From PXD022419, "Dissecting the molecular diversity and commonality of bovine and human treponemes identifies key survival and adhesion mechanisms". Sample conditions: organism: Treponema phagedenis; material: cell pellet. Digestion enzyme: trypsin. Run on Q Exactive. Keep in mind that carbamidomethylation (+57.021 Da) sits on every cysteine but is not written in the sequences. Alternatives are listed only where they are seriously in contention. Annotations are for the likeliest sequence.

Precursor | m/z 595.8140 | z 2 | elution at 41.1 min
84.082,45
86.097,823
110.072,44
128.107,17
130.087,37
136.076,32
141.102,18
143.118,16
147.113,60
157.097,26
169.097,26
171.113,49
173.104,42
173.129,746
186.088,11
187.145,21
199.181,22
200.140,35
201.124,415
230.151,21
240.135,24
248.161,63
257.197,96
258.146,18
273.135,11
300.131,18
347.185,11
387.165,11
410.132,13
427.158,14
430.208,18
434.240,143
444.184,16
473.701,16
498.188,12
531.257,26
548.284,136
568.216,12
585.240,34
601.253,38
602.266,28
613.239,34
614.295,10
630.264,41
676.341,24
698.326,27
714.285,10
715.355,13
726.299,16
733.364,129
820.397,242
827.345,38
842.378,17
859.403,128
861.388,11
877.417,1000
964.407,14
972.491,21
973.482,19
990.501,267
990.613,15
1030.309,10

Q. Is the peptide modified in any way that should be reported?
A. No, nothing to report.

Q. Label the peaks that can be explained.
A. {"84.082": "immonium K-NH3", "86.097": "immonium L/I", "130.087": "y1-NH3", "143.118": "IG-CO internal", "147.113": "y1", "171.113": "IG internal", "173.129": "a2", "186.088": "GQ internal", "201.124": "b2", "230.151": "y2-H2O", "240.135": "IGS-H2O internal", "248.161": "y2", "258.146": "IGS internal", "300.131": "GQN internal", "387.165": "SGQN internal", "430.208": "y8-H2O(2+)", "434.240": "y3", "531.257": "y4-NH3", "548.284": "y4", "676.341": "y5", "715.355": "y6-H2O", "733.364": "y6", "820.397": "y7", "859.403": "y8-H2O", "877.417": "y8", "972.491": "y9-H2O", "973.482": "y9-NH3", "990.501": "y9"}

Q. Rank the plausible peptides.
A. SLIGSGQNWTK
Reliability: confident
Alternatives: n/a

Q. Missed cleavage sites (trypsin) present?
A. No site was missed.

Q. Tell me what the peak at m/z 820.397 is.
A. The peak at m/z 820.397 is assigned to y7, which represents the last 7 residues (SGQNWTK), charge 1+.

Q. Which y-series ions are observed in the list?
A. y1, y2, y3, y4, y5, y6, y7, y8 and y9.

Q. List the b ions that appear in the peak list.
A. b2.